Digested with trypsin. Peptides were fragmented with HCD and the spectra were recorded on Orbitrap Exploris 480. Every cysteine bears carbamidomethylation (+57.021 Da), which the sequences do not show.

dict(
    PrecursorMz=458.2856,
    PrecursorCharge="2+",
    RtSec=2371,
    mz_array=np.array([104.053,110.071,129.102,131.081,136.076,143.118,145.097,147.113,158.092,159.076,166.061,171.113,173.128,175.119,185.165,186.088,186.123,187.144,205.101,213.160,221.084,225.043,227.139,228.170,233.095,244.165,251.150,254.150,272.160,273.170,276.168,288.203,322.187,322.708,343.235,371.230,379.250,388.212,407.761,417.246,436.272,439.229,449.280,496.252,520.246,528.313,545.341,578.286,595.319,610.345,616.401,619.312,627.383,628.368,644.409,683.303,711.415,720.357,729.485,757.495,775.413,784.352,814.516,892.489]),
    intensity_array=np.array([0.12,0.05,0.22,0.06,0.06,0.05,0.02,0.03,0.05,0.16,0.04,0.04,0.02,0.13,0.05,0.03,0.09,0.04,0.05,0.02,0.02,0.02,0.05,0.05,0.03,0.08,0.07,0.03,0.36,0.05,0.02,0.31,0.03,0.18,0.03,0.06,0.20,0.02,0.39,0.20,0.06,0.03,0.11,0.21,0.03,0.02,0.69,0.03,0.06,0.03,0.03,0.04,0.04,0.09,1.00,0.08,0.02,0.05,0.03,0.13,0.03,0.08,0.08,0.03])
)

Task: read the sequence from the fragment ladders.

Precursor at m/z 458.2856 and 2+, hence neutral mass 914.557 Da.

In the y series, reading runs from the C-terminus and begins at water plus a proton (19.018):
y1 175.119: +156.101 = R
y2 288.203: +113.084 = L/I
y3 417.246: +129.043 = E
y4 545.341: +128.095 = K
y5 644.409: +99.068 = V
y6 757.495: +113.086 = L/I
y7 814.516: +57.021 = G
Last y ion to MH+: 101.05 = T

The b series goes from the N-terminus, and its starting value is a proton (1.007):
b2 159.076: +158.069 = a gap, perhaps A + S, or G + T
b3 272.160: +113.084 = L/I
b4 371.230: +99.070 = V
b6 628.368: +257.138 = a gap, perhaps E + K, or R + T
Step from the final b ion to the whole peptide (MH+ - H2O): 269.19 = a gap, perhaps L/I + R

Matched to TGIVKELR, 914.555 Da calc. These steps cannot tell L from I.

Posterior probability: 99%
Fragment assignments:
175.119  y1
288.203  y2
417.246  y3
545.341  y4
644.409  y5
322.708  y5²⁺
757.495  y6
379.250  y6²⁺
814.516  y7
407.761  y7²⁺
159.076  b2
272.160  b3
371.230  b4
628.368  b6
158.092  y1-NH3
528.313  y4-NH3
627.383  y5-NH3
254.150  b3-H2O
131.081  a2
244.165  a3
343.235  a4
449.280  prec-H2O²⁺
143.118  internal-GI-CO
171.113  internal-GI
185.165  internal-IV-CO
213.160  internal-IV
228.170  internal-VK
Another precursor seems to contribute: IHASSGTTGKPTVVGYTR/4 at m/z 458.75, with b2 251.150, y2 276.168, b3 322.187, y3 439.229, b5 496.252, y5 595.319, y8 892.489